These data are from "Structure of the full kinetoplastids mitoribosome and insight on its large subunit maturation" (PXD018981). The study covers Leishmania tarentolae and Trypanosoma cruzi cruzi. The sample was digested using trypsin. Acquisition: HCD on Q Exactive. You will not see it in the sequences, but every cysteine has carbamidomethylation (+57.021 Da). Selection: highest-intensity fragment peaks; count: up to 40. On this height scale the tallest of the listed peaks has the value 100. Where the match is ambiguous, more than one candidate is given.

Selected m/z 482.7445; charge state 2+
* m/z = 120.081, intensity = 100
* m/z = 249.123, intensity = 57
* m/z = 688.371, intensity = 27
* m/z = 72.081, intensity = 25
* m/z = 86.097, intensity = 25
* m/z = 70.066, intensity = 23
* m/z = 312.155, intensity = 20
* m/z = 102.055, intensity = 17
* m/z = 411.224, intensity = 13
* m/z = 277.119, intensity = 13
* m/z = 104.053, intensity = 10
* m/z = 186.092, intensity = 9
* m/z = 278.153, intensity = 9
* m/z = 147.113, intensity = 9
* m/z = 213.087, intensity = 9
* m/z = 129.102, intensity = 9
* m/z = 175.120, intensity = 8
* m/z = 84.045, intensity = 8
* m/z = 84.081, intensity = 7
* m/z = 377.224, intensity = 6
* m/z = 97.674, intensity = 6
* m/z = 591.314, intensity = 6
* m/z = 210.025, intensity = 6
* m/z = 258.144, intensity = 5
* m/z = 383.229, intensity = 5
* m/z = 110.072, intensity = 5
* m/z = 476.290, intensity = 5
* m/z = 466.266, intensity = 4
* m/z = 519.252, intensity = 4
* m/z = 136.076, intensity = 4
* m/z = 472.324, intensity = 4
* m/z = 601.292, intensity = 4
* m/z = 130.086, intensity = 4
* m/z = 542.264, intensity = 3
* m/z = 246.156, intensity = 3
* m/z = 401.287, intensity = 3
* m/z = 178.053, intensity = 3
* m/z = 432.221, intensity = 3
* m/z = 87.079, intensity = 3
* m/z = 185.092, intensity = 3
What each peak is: {"y1 +K": 147.113, "y2 +M": 278.153, "y3 +V": 377.224, "y4 +V": 476.290, "y5 +D": 591.314, "y6 +P": 688.371, "b2 +FE": 277.119, "y1-H2O": 129.102, "y1-NH3": 130.086, "a2": 249.123, "int. PD-CO": 185.092, "int. PD": 213.087, "int. PDV": 312.155, "int. PDVV": 411.224, "int. PDVVM": 542.264, "imm(P)": 70.066, "imm(V)": 72.081, "imm(E-H2O)": 84.045, "imm(K-NH3)": 84.081, "imm(E)": 102.055, "imm(M)": 104.053, "imm(F)": 120.081}
Best match: FEPDVVMK, probability 99%
Modified residues: none
Elemental formula: C44H69N9O13S
Error: +0.9 ppm
Backbone bonds with an ion: 6 of 7
Organism: Leishmania tarentolae
Order not shown by the fragments: F1-E2